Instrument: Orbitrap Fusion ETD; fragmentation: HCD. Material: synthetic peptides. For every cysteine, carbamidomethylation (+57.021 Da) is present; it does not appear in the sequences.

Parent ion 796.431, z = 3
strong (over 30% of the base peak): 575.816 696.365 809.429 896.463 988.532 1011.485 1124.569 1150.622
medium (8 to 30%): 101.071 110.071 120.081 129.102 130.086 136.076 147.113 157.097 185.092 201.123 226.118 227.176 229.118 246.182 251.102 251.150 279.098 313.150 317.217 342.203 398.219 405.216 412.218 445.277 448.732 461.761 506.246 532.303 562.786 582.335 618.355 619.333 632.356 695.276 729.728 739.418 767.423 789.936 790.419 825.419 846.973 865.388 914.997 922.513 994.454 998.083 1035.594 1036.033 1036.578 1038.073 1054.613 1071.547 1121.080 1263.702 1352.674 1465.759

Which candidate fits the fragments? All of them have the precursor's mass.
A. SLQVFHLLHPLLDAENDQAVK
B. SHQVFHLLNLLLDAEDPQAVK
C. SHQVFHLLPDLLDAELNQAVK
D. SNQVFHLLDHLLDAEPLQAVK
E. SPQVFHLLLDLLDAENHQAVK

Answer: E (SPQVFHLLLDLLDAENHQAVK). b and y ions matched to peaks: 9 for A, 8 for B, 9 for C, 8 for D and 33 for E.

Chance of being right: 0.99
Explained peaks:
101.071 → Imm-Q
110.071 → Imm-H
120.081 → Imm-F
129.102 → y1-H2O
130.086 → y1-NH3
147.113 → y1
157.097 → a2
185.092 → b2
201.123 → internal LD-CO
226.118 → internal PQ
227.176 → internal LL
229.118 → internal LD
246.182 → y2
251.150 → internal HL
313.150 → b3
317.217 → y3
342.203 → internal LLD
398.219 → internal FHL
405.216 → b7++
412.218 → b4
445.277 → y4
448.732 → y8++
461.761 → b8++
506.246 → y9++
562.786 → y10++
575.816 → b10++
582.335 → y5
619.333 → y11++
632.356 → b11++
767.423 → y20+++
790.419 → prec-H2O+++
809.429 → b7
825.419 → y7
896.463 → y8
914.997 → y16++
922.513 → b8
988.532 → y17++
994.454 → y9-NH3
1011.485 → y9
1035.594 → b9
1036.033 → b18++
1038.073 → y18++
1071.547 → b19++
1121.080 → b20++
1124.569 → y10
1150.622 → b10
1263.702 → b11
1352.674 → y12
1465.759 → y13